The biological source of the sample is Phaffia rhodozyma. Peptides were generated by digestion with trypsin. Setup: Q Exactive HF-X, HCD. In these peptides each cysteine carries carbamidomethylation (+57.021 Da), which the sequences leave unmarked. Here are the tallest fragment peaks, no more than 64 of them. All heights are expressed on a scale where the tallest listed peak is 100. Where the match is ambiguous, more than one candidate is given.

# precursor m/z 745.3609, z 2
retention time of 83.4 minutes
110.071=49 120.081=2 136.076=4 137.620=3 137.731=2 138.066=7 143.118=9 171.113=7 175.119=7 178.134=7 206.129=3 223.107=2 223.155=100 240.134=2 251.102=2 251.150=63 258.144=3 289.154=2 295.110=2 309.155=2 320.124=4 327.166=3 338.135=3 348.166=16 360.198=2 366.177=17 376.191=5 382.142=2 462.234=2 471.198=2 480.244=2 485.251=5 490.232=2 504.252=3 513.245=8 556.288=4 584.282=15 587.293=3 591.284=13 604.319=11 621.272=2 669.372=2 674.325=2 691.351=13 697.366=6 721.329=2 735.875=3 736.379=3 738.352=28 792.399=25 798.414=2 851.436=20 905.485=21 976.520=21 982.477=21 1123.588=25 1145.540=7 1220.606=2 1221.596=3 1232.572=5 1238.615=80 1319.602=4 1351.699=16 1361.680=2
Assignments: 738.352: y6, 982.477: y8, 851.436: y7, 591.284: y5, 143.118: a2, 175.119: y1, 1145.540: y9, 171.113: b2, 376.191: y3, 1232.572: y10, 1319.602: y11, 320.124: int. SSY-H2O, 136.076: Y immonium, 327.166: b4-H2O, 504.252: y4, 258.144: b3, 338.135: int. SSY, 240.134: b3-H2O, 120.081: F immonium, 382.142: int. SYM, 621.272: b6-H2O, 721.329: y6-NH3, 490.232: b5-H2O
Likeliest peptide: GLSSYMIFSQSNR
Est. probability: 0.99
Other possibilities: -
Modifications: none; Calculated monoisotopic mass: 1488.7031 Da; Explained intensity: 22%; Cleavages seen: 10 of 12; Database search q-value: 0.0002; Source protein: HMG box-containing protein (A0A0F7SYF4); Residues: 41-53; Species: Phaffia rhodozyma; Precursor neutral mass: 1488.707 Da; Order not shown by the fragments: G1-L2, S11-N12
Likely co-fragmented peptide: HIDFALTSPFGGAR, charge 2, m/z 744.88; its peaks: 251.150: b2, 360.198: y4, 366.177: b3, 513.245: b4, 584.282: b5, 604.319: y6, 691.351: y7, 697.366: b6, 792.399: y8, 798.414: b7, 905.485: y9, 976.520: y10, 1123.588: y11, 1238.615: y12, 1351.699: y13